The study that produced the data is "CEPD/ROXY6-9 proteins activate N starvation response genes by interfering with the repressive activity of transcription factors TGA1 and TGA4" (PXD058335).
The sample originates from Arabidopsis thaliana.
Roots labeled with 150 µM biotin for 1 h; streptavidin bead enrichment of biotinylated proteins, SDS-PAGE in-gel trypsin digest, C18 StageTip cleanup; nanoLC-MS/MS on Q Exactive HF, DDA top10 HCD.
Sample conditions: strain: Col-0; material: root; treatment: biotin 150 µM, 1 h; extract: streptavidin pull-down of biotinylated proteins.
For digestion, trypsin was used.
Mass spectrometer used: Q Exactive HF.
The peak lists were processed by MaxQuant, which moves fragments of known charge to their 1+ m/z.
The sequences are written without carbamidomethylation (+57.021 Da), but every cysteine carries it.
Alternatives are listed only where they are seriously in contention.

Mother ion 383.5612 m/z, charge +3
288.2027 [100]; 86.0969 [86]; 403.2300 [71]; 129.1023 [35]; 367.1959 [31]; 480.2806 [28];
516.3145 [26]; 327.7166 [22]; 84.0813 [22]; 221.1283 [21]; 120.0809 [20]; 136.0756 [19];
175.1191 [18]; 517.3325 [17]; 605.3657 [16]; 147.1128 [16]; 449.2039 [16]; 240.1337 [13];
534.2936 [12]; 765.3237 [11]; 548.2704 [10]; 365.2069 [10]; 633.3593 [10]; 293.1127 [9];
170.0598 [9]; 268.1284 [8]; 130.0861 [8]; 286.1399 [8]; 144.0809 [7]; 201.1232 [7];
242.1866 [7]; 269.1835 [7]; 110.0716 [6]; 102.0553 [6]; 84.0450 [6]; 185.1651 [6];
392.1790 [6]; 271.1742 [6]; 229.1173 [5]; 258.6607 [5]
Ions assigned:
mz,ion
288.2027,y2
86.0969,L/I immonium
403.2300,y3
516.3145,y4
84.0813,K-NH3 immonium
136.0756,Y immonium
175.1191,y1
605.3657,a5
534.2936,b4
633.3593,b5
293.1127,int YE
201.1232,int EV-CO
242.1866,b2
102.0553,E immonium
84.0450,E-H2O immonium
392.1790,int YEV
271.1742,y2-NH3
229.1173,int EV
258.6607,y4(2+)
Match: LKYEVLDLR [high, 99%]
PTMs: none; Molecular formula: C53H89N13O15; Theoretical neutral mass: 1147.6601 Da; Mass error: +1.4 ppm; Bonds covered: 6 of 8